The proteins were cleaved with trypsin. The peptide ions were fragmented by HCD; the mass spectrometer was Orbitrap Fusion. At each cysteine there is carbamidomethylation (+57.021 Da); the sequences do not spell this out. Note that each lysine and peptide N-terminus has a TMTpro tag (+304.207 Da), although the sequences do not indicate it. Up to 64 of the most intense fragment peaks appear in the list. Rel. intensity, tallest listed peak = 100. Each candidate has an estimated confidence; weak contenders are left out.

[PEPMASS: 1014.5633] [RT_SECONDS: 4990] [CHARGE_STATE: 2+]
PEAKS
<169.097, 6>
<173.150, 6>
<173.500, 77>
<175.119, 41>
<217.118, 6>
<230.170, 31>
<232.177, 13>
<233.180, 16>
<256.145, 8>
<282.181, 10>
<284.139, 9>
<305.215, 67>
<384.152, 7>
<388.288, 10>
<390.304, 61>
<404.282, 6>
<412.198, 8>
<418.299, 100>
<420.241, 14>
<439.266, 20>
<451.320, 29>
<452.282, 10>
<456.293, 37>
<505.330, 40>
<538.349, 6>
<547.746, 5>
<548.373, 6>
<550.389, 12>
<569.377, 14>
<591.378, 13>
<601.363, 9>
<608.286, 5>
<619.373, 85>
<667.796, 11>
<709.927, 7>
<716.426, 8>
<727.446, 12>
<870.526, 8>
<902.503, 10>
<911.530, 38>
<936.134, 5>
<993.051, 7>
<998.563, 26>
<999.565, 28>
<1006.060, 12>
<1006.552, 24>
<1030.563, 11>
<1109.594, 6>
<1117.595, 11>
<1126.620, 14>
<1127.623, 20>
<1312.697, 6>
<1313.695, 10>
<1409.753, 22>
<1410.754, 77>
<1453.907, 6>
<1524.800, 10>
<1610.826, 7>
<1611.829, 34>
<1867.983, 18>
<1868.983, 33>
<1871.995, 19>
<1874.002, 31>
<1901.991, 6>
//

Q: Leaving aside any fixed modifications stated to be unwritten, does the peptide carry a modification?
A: Negative.

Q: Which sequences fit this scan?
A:
  ISNPWQSPSGTLPALR	0.99

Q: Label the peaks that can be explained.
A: y1 +R (175.119), y4 +PAL (456.293), y5 +L (569.377), y7 +GT (727.446), y9 +PS (911.530), y10 +S (998.563), y11 +Q (1126.620), y12 +W (1312.697), y13 +P (1409.753), y15 +SN (1610.826), b1 +I (418.299), b2 +S (505.330), b3 +N (619.373), b4 +P (716.426), b5 +W (902.503), b6 +Q (1030.563), b7 +S (1117.595), y4-NH3 (439.266), y11-NH3 (1109.594), b3-H2O (601.363), a1 (390.304), a3 (591.378), int. PA (169.097), int. PW-CO (256.145), int. LPA (282.181), int. PW (284.139), int. PWQ (412.198), whole tag (305.215), y10 M+1 (999.565)

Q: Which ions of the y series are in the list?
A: y1, y4, y5, y7, y9, y10, y11, y12, y13 and y15.

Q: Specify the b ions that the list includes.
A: b1, b2, b3, b4, b5, b6 and b7.

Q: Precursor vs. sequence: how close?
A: The calculated value is m/z 1014.5635, and the resulting error is -0.2 ppm.

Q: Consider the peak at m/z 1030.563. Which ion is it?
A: The ion b6 accounts for m/z 1030.563: the first 6 residues (ISNPWQ), charge 1+.